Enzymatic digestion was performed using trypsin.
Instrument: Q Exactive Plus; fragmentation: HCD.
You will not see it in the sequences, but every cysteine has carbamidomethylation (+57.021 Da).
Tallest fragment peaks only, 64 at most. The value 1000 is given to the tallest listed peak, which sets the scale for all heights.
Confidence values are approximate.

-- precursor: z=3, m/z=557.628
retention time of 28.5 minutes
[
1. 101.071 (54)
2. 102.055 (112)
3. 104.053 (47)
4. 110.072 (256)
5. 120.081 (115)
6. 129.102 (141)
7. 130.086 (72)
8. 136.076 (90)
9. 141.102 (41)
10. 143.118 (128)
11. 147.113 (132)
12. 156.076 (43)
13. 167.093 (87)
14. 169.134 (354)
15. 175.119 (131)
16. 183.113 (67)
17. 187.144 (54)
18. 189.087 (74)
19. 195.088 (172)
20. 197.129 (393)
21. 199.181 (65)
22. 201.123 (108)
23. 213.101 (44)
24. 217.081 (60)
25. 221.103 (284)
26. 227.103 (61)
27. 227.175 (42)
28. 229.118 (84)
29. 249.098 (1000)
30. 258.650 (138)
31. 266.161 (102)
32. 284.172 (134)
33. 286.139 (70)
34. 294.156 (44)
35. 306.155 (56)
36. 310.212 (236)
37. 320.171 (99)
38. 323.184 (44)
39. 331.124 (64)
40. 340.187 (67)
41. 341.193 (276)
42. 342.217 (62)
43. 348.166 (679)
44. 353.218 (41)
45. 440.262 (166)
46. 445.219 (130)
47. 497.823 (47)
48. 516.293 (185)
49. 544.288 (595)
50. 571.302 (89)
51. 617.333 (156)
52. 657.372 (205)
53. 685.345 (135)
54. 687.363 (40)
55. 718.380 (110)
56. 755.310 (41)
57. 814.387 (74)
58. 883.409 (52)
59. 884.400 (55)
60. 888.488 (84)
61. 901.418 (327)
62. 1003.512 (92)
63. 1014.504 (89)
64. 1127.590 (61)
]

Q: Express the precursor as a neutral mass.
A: Subtract 1.00728 from the m/z and multiply the result by 3: 1669.862 Da.

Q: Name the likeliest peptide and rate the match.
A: [Gln->pyro-Glu]-QHVPVLISENMVGHK - 0.99

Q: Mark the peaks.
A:
imm. Q: 101.07
imm. E: 102.06
imm. M: 104.05
imm. H: 110.07
y1-H2O: 129.10
y1-NH3: 130.09
y1: 147.11
int GH-CO: 167.09
int VP-CO: 169.13
int IS-H2O: 183.11
int SE-CO: 189.09
int GH: 195.09
int VP: 197.13
int LI-CO: 199.18
int IS: 201.12
int SE: 217.08
a2: 221.10
int LI: 227.18
b2: 249.10
y2-H2O: 266.16
y2: 284.17
int VGH: 294.16
int PVL: 310.21
a3: 320.17
y3-H2O: 323.18
int SEN: 331.12
y3: 341.19
b3: 348.17
y4: 440.26
b4: 445.22
a5: 516.29
b5: 544.29
y5: 571.30
b6: 657.37
y6: 685.35
y7: 814.39
y8-H2O: 883.41
y8-NH3: 884.40
y8: 901.42
y9: 1014.50
y10: 1127.59